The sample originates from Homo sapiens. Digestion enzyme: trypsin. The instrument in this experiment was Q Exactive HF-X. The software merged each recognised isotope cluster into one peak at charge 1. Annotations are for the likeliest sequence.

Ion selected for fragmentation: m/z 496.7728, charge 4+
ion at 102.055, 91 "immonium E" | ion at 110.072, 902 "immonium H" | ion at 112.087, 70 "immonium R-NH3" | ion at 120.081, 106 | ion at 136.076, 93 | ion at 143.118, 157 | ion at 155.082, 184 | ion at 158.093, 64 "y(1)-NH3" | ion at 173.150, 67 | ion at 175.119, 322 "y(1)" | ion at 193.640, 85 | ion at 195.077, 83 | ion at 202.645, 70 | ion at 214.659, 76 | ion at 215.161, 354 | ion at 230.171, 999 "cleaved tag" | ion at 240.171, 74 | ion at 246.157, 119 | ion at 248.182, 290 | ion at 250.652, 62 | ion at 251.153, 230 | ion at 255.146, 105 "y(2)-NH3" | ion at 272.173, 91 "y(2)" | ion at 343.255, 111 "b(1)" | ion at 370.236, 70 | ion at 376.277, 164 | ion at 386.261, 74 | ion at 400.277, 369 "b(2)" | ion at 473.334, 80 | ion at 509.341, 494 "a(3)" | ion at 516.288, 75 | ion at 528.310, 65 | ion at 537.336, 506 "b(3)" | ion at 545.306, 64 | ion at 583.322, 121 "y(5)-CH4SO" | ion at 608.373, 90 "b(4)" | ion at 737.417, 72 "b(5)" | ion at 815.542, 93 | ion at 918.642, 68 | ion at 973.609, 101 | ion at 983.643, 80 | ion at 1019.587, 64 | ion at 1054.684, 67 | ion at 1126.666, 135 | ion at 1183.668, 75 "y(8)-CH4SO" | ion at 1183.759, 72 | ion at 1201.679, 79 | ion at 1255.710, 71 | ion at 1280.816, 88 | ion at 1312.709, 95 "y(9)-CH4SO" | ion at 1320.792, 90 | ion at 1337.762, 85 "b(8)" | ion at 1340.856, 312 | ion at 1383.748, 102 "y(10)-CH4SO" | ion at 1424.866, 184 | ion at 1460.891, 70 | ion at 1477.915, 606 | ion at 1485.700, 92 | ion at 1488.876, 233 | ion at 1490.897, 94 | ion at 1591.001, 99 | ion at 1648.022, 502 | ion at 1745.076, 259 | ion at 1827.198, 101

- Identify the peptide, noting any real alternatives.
  (tmt)-LGHAEQK(tmt)DEM(ox)VPR (confidence 99%)

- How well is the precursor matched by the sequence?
  Against the calculated m/z of 496.7726, the error is +0.4 ppm.

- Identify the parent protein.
  Protein RCC2 (RCC2, Q9P258), residues 362 to 374.

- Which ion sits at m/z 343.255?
  m/z 343.255, ion b(1), the first residue (L), charge 1+.